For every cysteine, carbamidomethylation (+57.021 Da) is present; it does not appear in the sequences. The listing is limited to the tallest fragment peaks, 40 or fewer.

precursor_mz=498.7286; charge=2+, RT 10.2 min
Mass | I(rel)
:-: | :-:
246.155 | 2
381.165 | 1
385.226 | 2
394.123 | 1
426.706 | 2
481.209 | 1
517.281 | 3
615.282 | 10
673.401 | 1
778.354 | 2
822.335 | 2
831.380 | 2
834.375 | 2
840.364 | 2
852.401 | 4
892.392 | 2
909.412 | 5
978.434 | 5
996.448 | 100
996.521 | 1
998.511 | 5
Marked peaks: 385.226 y3-NH3, 394.123 YDD internal, 426.706 y7++, 517.281 y4, 615.282 y5-NH3, 778.354 y6-NH3, 822.335 b8, 834.375 y7-H2O, 852.401 y7, 892.392 y8-NH3, 909.412 y8, 996.448 precursor
Suggested sequence: SGGYDDARR
Assignment confidence: 0.99
Mods: none
Chemical formula: C39H61N15O16
Monoisotopic mass: 995.4421 Da
Share of listed intensity explained: 87%
Protein match: 17 kDa surface antigen (CCNA_01386, A0A0H3C987)
Location: 137-145
Taxon: Caulobacter vibrioides
Stretches of unproven order: G3-D5, D6-R8

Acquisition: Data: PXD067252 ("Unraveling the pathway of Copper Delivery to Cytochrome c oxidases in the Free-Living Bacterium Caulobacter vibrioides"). Source species: Caulobacter vibrioides NA1000. Experimental condition: strain: NA1000; material: whole cells. Peptides were produced with trypsin as the protease. Data were collected on timsTOF Pro.